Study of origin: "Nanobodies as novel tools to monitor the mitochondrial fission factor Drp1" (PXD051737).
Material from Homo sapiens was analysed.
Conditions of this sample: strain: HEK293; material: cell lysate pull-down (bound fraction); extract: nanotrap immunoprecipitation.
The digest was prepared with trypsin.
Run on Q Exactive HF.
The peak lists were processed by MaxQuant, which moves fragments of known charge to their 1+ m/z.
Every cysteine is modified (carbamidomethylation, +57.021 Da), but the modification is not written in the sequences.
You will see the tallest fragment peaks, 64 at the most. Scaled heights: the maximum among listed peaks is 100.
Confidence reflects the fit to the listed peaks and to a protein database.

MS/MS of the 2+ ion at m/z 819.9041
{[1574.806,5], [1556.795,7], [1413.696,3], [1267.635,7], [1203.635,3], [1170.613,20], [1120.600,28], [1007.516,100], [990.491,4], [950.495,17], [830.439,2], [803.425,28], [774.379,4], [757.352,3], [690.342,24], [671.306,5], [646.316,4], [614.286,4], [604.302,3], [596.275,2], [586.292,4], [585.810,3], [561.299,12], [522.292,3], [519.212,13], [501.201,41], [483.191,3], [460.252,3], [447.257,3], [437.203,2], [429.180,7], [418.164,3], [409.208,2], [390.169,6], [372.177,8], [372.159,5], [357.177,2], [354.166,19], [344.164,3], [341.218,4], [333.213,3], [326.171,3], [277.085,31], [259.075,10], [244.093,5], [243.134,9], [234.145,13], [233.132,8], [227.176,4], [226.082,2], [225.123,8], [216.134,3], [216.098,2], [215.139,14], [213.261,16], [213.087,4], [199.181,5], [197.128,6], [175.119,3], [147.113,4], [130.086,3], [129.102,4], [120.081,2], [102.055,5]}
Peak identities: 102.055 (a1), 120.081 (F immonium), 129.102 (y1-H2O), 130.086 (y1-NH3), 147.113 (y1), 215.139 (a2), 216.098 (int(EN-CO)), 216.134 (y2-H2O), 225.123 (b2-H2O), 226.082 (int(EN-H2O)), 234.145 (y2), 243.134 (b2), 244.093 (int(EN)), 259.075 (int(EM[Oxidation]-H2O)), 277.085 (int(EM[Oxidation])), 333.213 (y3), 354.166 (b3-H2O), 357.177 (int(IEN)), 372.159 (int(LEM[Oxidation]-H2O)), 372.177 (b3), 390.169 (int(LEM[Oxidation])), 447.257 (y4), 501.201 (b4-H2O), 519.212 (b4), 561.299 (y5), 614.286 (b5-H2O), 671.306 (b6-H2O), 690.342 (y6), 803.425 (y7), 950.495 (y8), 990.491 (y9-NH3), 1007.516 (y9), 1120.600 (y10), 1203.635 (y11-CH4SO), 1267.635 (y11)
Leading candidate: ELEM[Oxidation]IGFIENNVSK - very high
Modified residues: oxidation on M4 | Chemical formula: C71H115N17O25S | Monoisotopic mass: 1637.7971 Da | Precursor error: -2.1 ppm | Share of listed intensity explained: 77% | Bonds covered: 12 of 13 | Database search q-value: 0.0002 | Protein match: Pachytene checkpoint protein 2 homolog (TRIP13, Q15645) | Position in protein: 355-368 | Protein's organism: Homo sapiens | Observed mass: 1637.794 Da | Residues the ladder does not order: E1-L2